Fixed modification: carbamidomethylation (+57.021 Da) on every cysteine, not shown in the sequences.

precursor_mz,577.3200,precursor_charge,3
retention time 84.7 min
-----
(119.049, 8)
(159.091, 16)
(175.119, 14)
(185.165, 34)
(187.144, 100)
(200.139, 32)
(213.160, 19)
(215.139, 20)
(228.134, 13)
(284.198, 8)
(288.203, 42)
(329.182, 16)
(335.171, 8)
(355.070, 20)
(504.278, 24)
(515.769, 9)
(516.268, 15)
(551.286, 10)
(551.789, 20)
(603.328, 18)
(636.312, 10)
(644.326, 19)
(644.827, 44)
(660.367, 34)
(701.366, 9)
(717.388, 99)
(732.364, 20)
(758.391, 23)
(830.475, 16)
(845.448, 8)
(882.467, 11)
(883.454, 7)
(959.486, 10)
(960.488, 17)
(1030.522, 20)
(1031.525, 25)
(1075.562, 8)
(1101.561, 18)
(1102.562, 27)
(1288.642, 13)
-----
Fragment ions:
- y1 +R, 175.119
- y2 +L, 288.203
- y4 +TD, 504.278
- y6 +GV, 660.367
- y7 +G, 717.388
- y8 +L, 830.475
- b2 +LV, 213.160
- b3 +A, 284.198
- b10-H2O, 882.467
- b10-NH3, 883.454
- a2, 185.165
- int LGG, 228.134
Call: LVAVNSASGTLGGVTDLR, confident
Formula: C73H128N22O26
Intensity explained: 37%
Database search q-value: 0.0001
From protein: Uncharacterized protein Rv3778c (Rv3778c, P9WQ67)
Observed mass: 1728.938 Da
Likely co-fragmented peptide: TLNIWAANLEANKDR, charge 3, m/z 576.97; its peaks: b2 215.139, b3 329.182, y6 732.364, y7 845.448, y8 959.486, y9 1030.522, y10 1101.561

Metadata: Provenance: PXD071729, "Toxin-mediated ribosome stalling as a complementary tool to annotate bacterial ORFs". Species sampled: Mycobacterium tuberculosis H37Rv. The digest was prepared with trypsin. The instrument used was Orbitrap Eclipse.